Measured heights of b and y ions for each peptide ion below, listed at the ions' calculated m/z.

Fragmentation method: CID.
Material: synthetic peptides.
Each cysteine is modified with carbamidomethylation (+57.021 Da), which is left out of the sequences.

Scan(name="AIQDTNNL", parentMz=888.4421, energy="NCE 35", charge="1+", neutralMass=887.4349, data={313.187: (8, "b3"), 360.188: (3, "y3"), 428.214: (15, "b4"), 461.235: (11, "y4"), 529.262: (51, "b5"), 576.262: (23, "y5"), 643.305: (43, "b6"), 704.321: (74, "y6"), 757.348: (100, "b7"), 817.405: (2, "y7")})

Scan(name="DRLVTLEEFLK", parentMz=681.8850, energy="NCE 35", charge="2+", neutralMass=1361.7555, data={260.197: (4, "y2"), 272.135: (2, "b2"), 407.265: (9, "y3"), 478.756: (2, "b8++"), 484.288: (5, "b4"), 536.308: (10, "y4"), 552.290: (1, "b9++"), 585.336: (3, "b5"), 624.372: (100, "y10++"), 665.350: (5, "y5"), 698.420: (5, "b6"), 778.435: (2, "y6"), 827.462: (17, "b7"), 879.482: (7, "y7"), 956.505: (29, "b8"), 978.551: (3, "y8"), 1091.635: (5, "y9"), 1103.573: (26, "b9"), 1216.657: (24, "b10")})

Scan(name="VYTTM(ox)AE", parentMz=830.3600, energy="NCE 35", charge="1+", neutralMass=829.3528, data={263.139: (2, "b2"), 366.133: (41, "y3"), 465.234: (2, "b4"), 467.181: (40, "y4"), 568.228: (90, "y5"), 612.270: (99, "b5"), 683.307: (100, "b6"), 731.292: (10, "y6")})

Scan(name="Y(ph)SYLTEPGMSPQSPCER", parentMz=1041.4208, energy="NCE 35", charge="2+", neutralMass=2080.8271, data={494.132: (4, "b3"), 561.245: (9, "y4"), 607.216: (5, "b4"), 648.277: (6, "y5"), 687.792: (3, "y12++"), 708.264: (2, "b5"), 738.316: (1, "y13++"), 837.307: (21, "b6"), 873.388: (27, "y7"), 876.390: (2, "y15++"), 934.359: (2, "b7"), 960.420: (19, "y8"), 991.381: (3, "b8"), 1091.461: (3, "y9"), 1122.421: (9, "b9"), 1148.482: (3, "y10"), 1209.453: (13, "b10"), 1245.535: (100, "y11"), 1374.578: (7, "y12"), 1434.565: (2, "b12"), 1475.625: (7, "y13"), 1521.597: (4, "b13"), 1588.709: (2, "y14"), 1907.723: (1, "b16")})

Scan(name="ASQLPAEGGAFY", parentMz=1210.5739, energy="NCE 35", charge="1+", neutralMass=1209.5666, data={568.309: (3, "b6"), 643.272: (4, "y6"), 697.352: (12, "b7"), 714.309: (3, "y7"), 754.373: (3, "b8"), 811.394: (100, "b9"), 882.432: (33, "b10"), 924.446: (15, "y9"), 1029.500: (61, "b11"), 1052.505: (4, "y10")})

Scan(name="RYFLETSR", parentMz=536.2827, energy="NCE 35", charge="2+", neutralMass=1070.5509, data={175.119: (23, "y1"), 262.151: (5, "y2"), 303.166: (5, "y5++"), 320.172: (5, "b2"), 363.199: (77, "y3"), 467.240: (8, "b3"), 492.241: (13, "y4"), 580.324: (23, "b4"), 605.325: (10, "y5"), 709.367: (100, "b5"), 752.394: (31, "y6"), 810.414: (15, "b6"), 897.446: (26, "b7"), 915.457: (54, "y7")})

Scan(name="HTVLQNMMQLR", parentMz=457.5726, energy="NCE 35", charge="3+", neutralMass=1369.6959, data={175.119: (5, "y1"), 208.634: (1, "y3++"), 226.137: (2, "b4++"), 239.114: (4, "b2"), 274.155: (9, "y4++"), 288.203: (10, "y2"), 290.166: (13, "b5++"), 338.182: (5, "b3"), 339.675: (7, "y5++"), 347.188: (24, "b6++"), 396.696: (14, "y6++"), 412.708: (67, "b7++"), 416.262: (38, "y3"), 451.266: (10, "b4"), 478.228: (11, "b8++"), 542.257: (5, "b9++"), 547.302: (100, "y4"), 579.325: (12, "b5"), 598.799: (6, "b10++"), 678.343: (12, "y5"), 693.368: (50, "b6"), 792.385: (12, "y6"), 824.408: (9, "b7")})

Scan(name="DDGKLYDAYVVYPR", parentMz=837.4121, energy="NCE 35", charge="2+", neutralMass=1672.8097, data={272.172: (9, "y2"), 288.083: (27, "b3"), 416.178: (3, "b4"), 435.235: (30, "y3"), 491.753: (2, "y8++"), 521.230: (2, "b9++"), 529.262: (19, "b5"), 534.303: (22, "y4"), 570.764: (4, "b10++"), 573.285: (2, "y9++"), 633.372: (37, "y5"), 692.325: (32, "b6"), 693.874: (12, "y11++"), 701.830: (8, "b12++"), 722.385: (83, "y12++"), 750.356: (11, "b13++"), 779.899: (28, "y13++"), 796.435: (36, "y6"), 807.352: (90, "b7"), 867.472: (67, "y7"), 878.389: (12, "b8"), 982.499: (61, "y8"), 1041.452: (12, "b9"), 1140.521: (19, "b10"), 1145.563: (100, "y9"), 1239.589: (42, "b11"), 1258.647: (92, "y10"), 1386.742: (17, "y11"), 1402.652: (13, "b12"), 1443.763: (2, "y12"), 1499.705: (17, "b13")})

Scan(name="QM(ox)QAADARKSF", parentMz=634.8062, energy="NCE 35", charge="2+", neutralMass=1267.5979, data={253.118: (18, "y2"), 276.101: (7, "b2"), 381.213: (12, "y3"), 397.711: (2, "y7++"), 404.160: (10, "b3"), 444.703: (6, "b8++"), 475.197: (21, "b4"), 508.751: (21, "b9++"), 537.314: (17, "y4"), 546.234: (12, "b5"), 552.267: (57, "b10++"), 570.777: (51, "y10++"), 608.352: (100, "y5"), 661.261: (15, "b6"), 723.378: (23, "y6"), 732.298: (5, "b7"), 794.416: (81, "y7"), 865.453: (46, "y8"), 888.399: (14, "b8"), 993.511: (13, "y9"), 1016.494: (11, "b9")})

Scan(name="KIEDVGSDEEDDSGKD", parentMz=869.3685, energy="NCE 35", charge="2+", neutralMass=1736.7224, data={262.140: (2, "y2"), 319.161: (3, "y3"), 371.229: (11, "b3"), 406.193: (25, "y4"), 422.706: (2, "b8++"), 447.670: (1, "y8++"), 486.256: (26, "b4"), 487.227: (4, "b9++"), 505.183: (2, "y9++"), 521.220: (21, "y5"), 551.749: (2, "b10++"), 585.324: (22, "b5"), 626.744: (4, "y12++"), 636.247: (16, "y6"), 642.346: (4, "b6"), 666.776: (4, "b12++"), 684.258: (2, "y13++"), 710.292: (5, "b13++"), 729.378: (11, "b7"), 765.290: (10, "y7"), 802.850: (39, "b15++"), 805.321: (26, "y15++"), 844.405: (36, "b8"), 894.332: (23, "y8"), 973.447: (16, "b9"), 1009.359: (13, "y9"), 1096.391: (14, "y10"), 1102.490: (18, "b10"), 1153.413: (100, "y11"), 1217.517: (30, "b11"), 1252.481: (71, "y12"), 1332.544: (53, "b12"), 1367.508: (21, "y13"), 1419.576: (13, "b13"), 1476.597: (23, "b14"), 1496.551: (25, "y14"), 1609.635: (14, "y15")})